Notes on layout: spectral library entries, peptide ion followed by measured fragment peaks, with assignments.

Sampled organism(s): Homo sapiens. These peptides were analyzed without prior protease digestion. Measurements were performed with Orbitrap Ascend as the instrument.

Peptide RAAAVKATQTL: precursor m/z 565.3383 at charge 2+
BEGIN PEAKS
(129.102 | 2)
(136.076 | 2)
(325.710 | 1) b7-H2O++
(427.729 | 1)
(444.220 | 3)
(469.289 | 5) b5
(486.315 | 1)
(513.781 | 1)
(516.766 | 2)
(535.776 | 1)
(543.330 | 1)
(597.383 | 3) b6
(668.421 | 2) b7
(683.244 | 1)
(751.459 | 1) b8-H2O
(769.474 | 1) b8
(862.497 | 2)
(880.505 | 2) b9-NH3
(897.535 | 3) b9
(902.441 | 1)
(909.341 | 1)
(962.558 | 2)
(980.563 | 5) b10-H2O
(998.576 | 3) b10
(1016.587 | 4)
(1093.638 | 2)
(1111.665 | 11)
(1112.643 | 1)
(1129.675 | 100) precursor
END PEAKS
Chance of being right: 0.99

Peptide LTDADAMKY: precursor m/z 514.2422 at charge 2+
BEGIN PEAKS
(120.081 | 3)
(129.102 | 6)
(133.086 | 7)
(135.035 | 1)
(136.076 | 8) imm. Y
(142.123 | 4)
(145.097 | 2)
(152.107 | 2)
(159.077 | 1)
(161.092 | 3)
(173.092 | 2)
(177.112 | 3)
(182.081 | 3) y1
(187.144 | 6) a2
(200.103 | 3)
(201.088 | 2)
(215.140 | 2) b2
(221.138 | 1)
(242.150 | 2)
(252.134 | 4)
(260.143 | 2)
(302.099 | 1)
(310.176 | 4) y2
(327.202 | 2)
(332.188 | 3)
(346.140 | 2)
(363.167 | 1)
(371.228 | 2)
(373.135 | 3)
(375.134 | 2)
(396.142 | 2)
(412.221 | 1)
(412.254 | 2)
(415.254 | 34)
(416.197 | 2)
(417.178 | 1)
(425.202 | 1)
(433.224 | 1)
(434.204 | 2)
(454.265 | 2)
(505.760 | 1)
(506.253 | 4)
(566.307 | 2)
(570.268 | 2)
(579.254 | 2)
(597.268 | 2)
(598.270 | 4)
(627.281 | 2) y5
(679.391 | 4)
(697.396 | 5)
(698.318 | 3) y6
(724.337 | 1)
(766.365 | 2)
(792.469 | 1)
(810.485 | 8)
(813.344 | 12) y7
(823.397 | 1)
(831.387 | 1)
(863.482 | 1)
(867.412 | 1)
(881.462 | 8)
(896.375 | 1) y8-H2O
(914.393 | 10) y8
(1028.526 | 100)
END PEAKS
Chance of being right: 0.99